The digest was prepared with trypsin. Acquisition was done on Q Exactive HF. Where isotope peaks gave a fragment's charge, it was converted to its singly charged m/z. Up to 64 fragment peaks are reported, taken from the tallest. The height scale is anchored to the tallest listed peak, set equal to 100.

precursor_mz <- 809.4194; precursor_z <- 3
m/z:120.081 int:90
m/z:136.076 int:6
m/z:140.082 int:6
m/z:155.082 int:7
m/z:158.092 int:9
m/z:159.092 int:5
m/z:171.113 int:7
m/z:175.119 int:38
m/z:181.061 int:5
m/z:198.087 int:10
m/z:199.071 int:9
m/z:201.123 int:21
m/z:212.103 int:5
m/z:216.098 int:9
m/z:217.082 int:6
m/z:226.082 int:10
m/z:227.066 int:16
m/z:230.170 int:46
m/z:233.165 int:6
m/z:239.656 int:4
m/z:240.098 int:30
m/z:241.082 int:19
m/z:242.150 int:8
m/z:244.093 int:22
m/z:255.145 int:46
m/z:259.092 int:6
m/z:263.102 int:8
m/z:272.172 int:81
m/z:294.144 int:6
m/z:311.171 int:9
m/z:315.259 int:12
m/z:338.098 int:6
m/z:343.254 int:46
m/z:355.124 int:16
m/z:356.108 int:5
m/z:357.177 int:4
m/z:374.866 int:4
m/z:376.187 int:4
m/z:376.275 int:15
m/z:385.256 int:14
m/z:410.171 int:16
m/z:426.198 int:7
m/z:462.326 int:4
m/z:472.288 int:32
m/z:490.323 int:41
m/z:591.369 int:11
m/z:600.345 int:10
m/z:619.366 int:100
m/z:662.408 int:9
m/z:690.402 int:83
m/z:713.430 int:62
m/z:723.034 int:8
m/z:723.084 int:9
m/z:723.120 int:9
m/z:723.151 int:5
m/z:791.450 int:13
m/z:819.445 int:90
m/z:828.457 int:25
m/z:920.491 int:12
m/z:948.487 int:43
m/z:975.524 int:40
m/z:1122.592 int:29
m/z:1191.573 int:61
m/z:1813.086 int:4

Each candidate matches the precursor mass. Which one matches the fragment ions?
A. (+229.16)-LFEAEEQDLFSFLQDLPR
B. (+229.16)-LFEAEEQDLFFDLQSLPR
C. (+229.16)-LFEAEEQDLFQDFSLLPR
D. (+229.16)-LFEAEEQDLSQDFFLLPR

Select B ((+229.16)-LFEAEEQDLFFDLQSLPR).

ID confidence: almost certain, 99%
Fragment annotation: 120.081 imm. F | 158.092 y1-NH3+ | 175.119 y1+ | 198.087 internal QS-H2O | 201.123 internal SL | 216.098 internal QS | 230.170 whole tag | 241.082 internal EE-H2O | 242.150 internal LQ | 244.093 internal QD | 255.145 y2-NH3+ | 259.092 internal EE | 263.102 internal FD | 272.172 y2+ | 315.259 a1+ | 343.254 b1+ | 357.177 internal QDL | 376.187 internal DLF | 385.256 y3+ | 410.171 internal FFD | 462.326 a2+ | 472.288 y4+ | 490.323 b2+ | 591.369 a3+ | 600.345 y5+ | 619.366 b3+ | 662.408 a4+ | 690.402 b4+ | 713.430 y6+ | 791.450 a5+ | 819.445 b5+ | 828.457 y7+ | 920.491 a6+ | 948.487 b6+ | 975.524 y8+ | 1122.592 y9+ | 1191.573 b8+